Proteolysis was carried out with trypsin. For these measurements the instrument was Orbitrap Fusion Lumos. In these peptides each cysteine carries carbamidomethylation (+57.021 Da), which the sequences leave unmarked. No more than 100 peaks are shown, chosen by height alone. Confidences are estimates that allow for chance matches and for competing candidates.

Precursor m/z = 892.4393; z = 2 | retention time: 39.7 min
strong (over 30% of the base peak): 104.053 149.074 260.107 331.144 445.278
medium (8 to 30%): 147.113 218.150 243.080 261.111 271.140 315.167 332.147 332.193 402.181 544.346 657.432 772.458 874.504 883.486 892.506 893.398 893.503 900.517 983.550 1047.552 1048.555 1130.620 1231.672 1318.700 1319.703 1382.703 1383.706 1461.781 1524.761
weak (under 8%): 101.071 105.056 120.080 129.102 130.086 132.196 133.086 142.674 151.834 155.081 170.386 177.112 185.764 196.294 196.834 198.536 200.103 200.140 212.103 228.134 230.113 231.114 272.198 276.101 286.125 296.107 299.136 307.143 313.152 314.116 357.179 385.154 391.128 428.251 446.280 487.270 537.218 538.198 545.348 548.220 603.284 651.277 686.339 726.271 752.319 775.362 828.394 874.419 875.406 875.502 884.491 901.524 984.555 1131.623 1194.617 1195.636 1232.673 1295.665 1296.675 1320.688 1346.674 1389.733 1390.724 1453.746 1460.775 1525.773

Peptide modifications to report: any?
Yes, list oxidation on M8.

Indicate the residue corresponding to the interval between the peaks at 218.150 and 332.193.
The gap amounts to 114.043; the matching residue is asparagine (N) at residue mass 114.043.

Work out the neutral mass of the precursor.
Multiplying (m/z − 1.00728) by 2 gives a neutral mass of 1782.864 Da.

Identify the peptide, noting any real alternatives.
MQAASTFM[Oxidation]QDLVLNAK (near certain)

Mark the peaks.
101.071 is Q immonium | 104.053 is M immonium | 105.056 is M immonium isotope | 120.080 is F immonium | 129.102 is y1-H2O | 130.086 is y1-NH3 | 147.113 is y1 | 200.103 is internal QA | 200.140 is y2-H2O | 212.103 is internal AAS-H2O | 218.150 is y2 | 228.134 is internal LN | 230.113 is internal AAS | 243.080 is b2-NH3 | 260.107 is b2 | 261.111 is b2 isotope | 271.140 is internal QAA | 276.101 is internal M[Oxidation]Q | 314.116 is b3-NH3 | 315.167 is y3-NH3 | 331.144 is b3 | 332.147 is b3 isotope | 332.193 is y3 | 357.179 is internal QDL | 385.154 is b4-NH3 | 391.128 is internal M[Oxidation]QD | 402.181 is b4 | 428.251 is y4-NH3 | 445.278 is y4 | 446.280 is y4 isotope | 538.198 is internal FM[Oxidation]QD | 544.346 is y5 | 545.348 is y5 isotope | 657.432 is y6 | 772.458 is y7 | 883.486 is y8-NH3 | 884.491 is y8-NH3 isotope | 900.517 is y8 | 901.524 is y8 isotope | 983.550 is y9-CH4SO | 984.555 is y9-CH4SO isotope | 1047.552 is y9 | 1048.555 is y9 isotope | 1130.620 is y10-CH4SO | 1131.623 is y10-CH4SO isotope | 1194.617 is y10 | 1231.672 is y11-CH4SO | 1232.673 is y11-CH4SO isotope | 1295.665 is y11 | 1296.675 is y11 isotope | 1318.700 is y12-CH4SO | 1319.703 is y12-CH4SO isotope | 1382.703 is y12 | 1383.706 is y12 isotope | 1389.733 is y13-CH4SO | 1390.724 is y13-CH4SO isotope | 1453.746 is y13 | 1460.775 is y14-CH4SO | 1461.781 is y14-CH4SO isotope

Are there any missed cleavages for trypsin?
Zero.

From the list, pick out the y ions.
y1, y2, y3, y4, y5, y6, y7, y8, y9, y10, y11, y12 and y13.